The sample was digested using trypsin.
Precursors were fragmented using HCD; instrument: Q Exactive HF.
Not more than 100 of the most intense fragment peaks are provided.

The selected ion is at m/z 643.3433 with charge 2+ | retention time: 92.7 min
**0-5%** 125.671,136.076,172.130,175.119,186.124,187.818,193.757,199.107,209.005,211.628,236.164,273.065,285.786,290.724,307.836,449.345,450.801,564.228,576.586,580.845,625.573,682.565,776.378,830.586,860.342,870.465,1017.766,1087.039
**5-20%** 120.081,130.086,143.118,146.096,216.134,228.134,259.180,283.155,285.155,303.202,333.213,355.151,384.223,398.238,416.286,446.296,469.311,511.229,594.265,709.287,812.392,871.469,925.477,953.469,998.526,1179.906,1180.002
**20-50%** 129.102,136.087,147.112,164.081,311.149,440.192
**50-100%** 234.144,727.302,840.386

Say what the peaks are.
| m/z | ion |
|---|---|
| 147.112 | y1 |
| 234.144 | y2 |
| 333.213 | y3 |
| 446.296 | y4 |
| 164.081 | b1 |
| 311.149 | b2 |
| 440.192 | b3 |
| 511.229 | b4 |
| 727.302 | b6 |
| 840.386 | b7 |
| 953.469 | b8 |
| 129.102 | y1-H2O |
| 130.086 | y1-NH3 |
| 216.134 | y2-H2O |
| 594.265 | b5-H2O |
| 709.287 | b6-H2O |
| 355.151 | b6-H2O++ |
| 136.087 | a1 |
| 283.155 | a2 |
| 812.392 | a7 |
| 925.477 | a8 |
| 120.081 | F immonium |

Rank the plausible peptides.
* (+26.02)-HFEATDILVSK [good, 90%]

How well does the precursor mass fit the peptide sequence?
m/z (calc) = 643.3430; error = +0.5 ppm.

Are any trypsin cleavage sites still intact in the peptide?
Missed sites: 0.

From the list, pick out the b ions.
b1, b2, b3, b4, b6, b7 and b8.

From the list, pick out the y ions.
y1, y2, y3 and y4.